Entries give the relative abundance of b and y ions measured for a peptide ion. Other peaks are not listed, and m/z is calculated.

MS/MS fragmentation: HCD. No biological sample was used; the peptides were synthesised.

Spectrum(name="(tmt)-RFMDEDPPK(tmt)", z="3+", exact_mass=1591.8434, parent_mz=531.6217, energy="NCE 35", MZ=np.array([193.639, 237.168, 285.694, 332.694, 376.276, 386.271, 390.207, 454.729, 473.328, 512.242, 560.768, 570.381, 779.407, 1023.477]), int=np.array([1, 3, 9, 1, 27, 1, 31, 8, 26, 100, 2, 35, 2, 5]), annotation=["b1(2+)", "y2(2+)", "y3(2+)", "b3(2+)", "y1", "b1", "b4(2+)", "b5(2+)", "y2", "b6(2+)", "b7(2+)", "y3", "b4", "b6"])

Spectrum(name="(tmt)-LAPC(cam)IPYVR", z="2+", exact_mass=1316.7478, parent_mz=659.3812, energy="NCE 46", MZ=np.array([175.119, 274.187, 343.254, 414.291, 511.344, 534.303, 647.388, 671.375, 784.459, 904.471, 975.508]), int=np.array([66, 11, 86, 100, 9, 37, 10, 63, 25, 26, 19]), annotation=["y1", "y2", "b1", "b2", "b3", "y4", "y5", "b4", "b5", "y7", "y8"])

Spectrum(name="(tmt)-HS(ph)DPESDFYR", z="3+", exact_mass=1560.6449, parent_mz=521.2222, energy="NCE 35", MZ=np.array([175.119, 184.118, 267.617, 325.131, 338.182, 367.229, 373.657, 438.179, 457.206, 485.251, 539.208, 600.278, 649.254, 687.310, 816.352, 913.405]), int=np.array([29, 11, 6, 48, 12, 18, 5, 4, 34, 57, 3, 27, 33, 100, 31, 33]), annotation=["y1", "b1(2+)", "b2(2+)", "b3(2+)", "y2", "b1", "b4(2+)", "b5(2+)", "y7(2+)", "y3", "b7(2+)", "y4", "b3", "y5", "y6", "y7"])

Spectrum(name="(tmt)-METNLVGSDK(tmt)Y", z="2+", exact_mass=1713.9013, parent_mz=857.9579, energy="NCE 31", MZ=np.array([361.211, 490.253, 539.339, 654.366, 705.344, 767.421, 798.419, 818.428, 897.488, 917.496, 974.518, 1010.572, 1124.615, 1176.577, 1225.663, 1354.705]), int=np.array([14, 29, 100, 14, 29, 57, 71, 43, 29, 43, 14, 14, 14, 57, 29, 14]), annotation=["b1", "b2", "y2", "y3", "b4", "b10(2+)", "y5", "b5", "y6", "b6", "b7", "y7", "y8", "b9", "y9", "y10"])

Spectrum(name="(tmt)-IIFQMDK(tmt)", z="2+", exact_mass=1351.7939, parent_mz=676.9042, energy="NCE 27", MZ=np.array([343.254, 376.276, 456.338, 491.303, 603.407, 622.343, 731.465, 750.402, 862.506, 897.470, 977.533, 1010.554]), int=np.array([78, 100, 57, 15, 21, 24, 17, 22, 9, 39, 38, 42]), annotation=["b1", "y1", "b2", "y2", "b3", "y3", "b4", "y4", "b5", "y5", "b6", "y6"])

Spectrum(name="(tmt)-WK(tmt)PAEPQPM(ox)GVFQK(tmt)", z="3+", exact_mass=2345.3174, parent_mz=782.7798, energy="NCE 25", MZ=np.array([376.276, 387.257, 471.302, 504.334, 526.294, 535.824, 584.350, 638.850, 648.379, 651.403, 750.471, 770.423, 787.416, 798.934, 807.493, 848.468, 922.003, 941.597, 954.528, 966.045, 1051.581, 1070.640, 1276.692, 1295.751]), int=np.array([9, 6, 3, 9, 88, 48, 6, 30, 100, 27, 9, 9, 3, 6, 15, 21, 3, 3, 3, 3, 39, 36, 12, 39]), annotation=["y1", "b2(2+)", "b4(2+)", "y2", "y7(2+)", "b5(2+)", "b6(2+)", "y9(2+)", "b7(2+)", "y3", "y4", "b9(2+)", "y12(2+)", "b10(2+)", "y5", "b11(2+)", "b12(2+)", "b4", "y6", "y13(2+)", "y7", "b5", "y9", "b7"])

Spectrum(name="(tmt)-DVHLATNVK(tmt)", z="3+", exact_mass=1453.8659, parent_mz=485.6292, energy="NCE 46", MZ=np.array([291.166, 345.197, 347.708, 376.276, 444.266, 475.344, 581.324, 589.387, 690.435, 694.409, 761.472]), int=np.array([28, 86, 3, 37, 100, 13, 43, 8, 5, 1, 3]), annotation=["b3(2+)", "b1", "b4(2+)", "y1", "b2", "y2", "b3", "y3", "y4", "b4", "y5"])

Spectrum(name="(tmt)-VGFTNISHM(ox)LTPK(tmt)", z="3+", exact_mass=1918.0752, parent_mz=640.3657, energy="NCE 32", MZ=np.array([329.239, 376.276, 386.260, 417.751, 473.328, 486.281, 529.797, 533.328, 543.301, 574.376, 616.818, 673.360, 687.460, 723.884, 748.419, 795.929, 834.496, 861.503, 948.535, 971.555, 1058.587, 1085.594]), int=np.array([4, 15, 2, 1, 100, 17, 11, 5, 36, 34, 43, 15, 38, 9, 28, 2, 17, 21, 43, 3, 2, 4]), annotation=["b1", "y1", "b2", "y5(2+)", "y2", "y6(2+)", "y7(2+)", "b3", "b8(2+)", "y3", "b9(2+)", "b10(2+)", "y4", "b11(2+)", "b5", "y12(2+)", "y5", "b6", "b7", "y6", "y7", "b8"])

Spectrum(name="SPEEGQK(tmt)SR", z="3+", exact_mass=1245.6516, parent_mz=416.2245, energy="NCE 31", MZ=np.array([175.119, 185.092, 262.151, 310.208, 314.135, 374.237, 402.748, 467.269, 531.791, 536.777, 580.317]), int=np.array([6, 10, 5, 3, 3, 1, 27, 54, 100, 2, 18]), annotation=["y1", "b2", "y2", "y3(2+)", "b3", "y4(2+)", "y5(2+)", "y6(2+)", "y7(2+)", "b8(2+)", "y8(2+)"])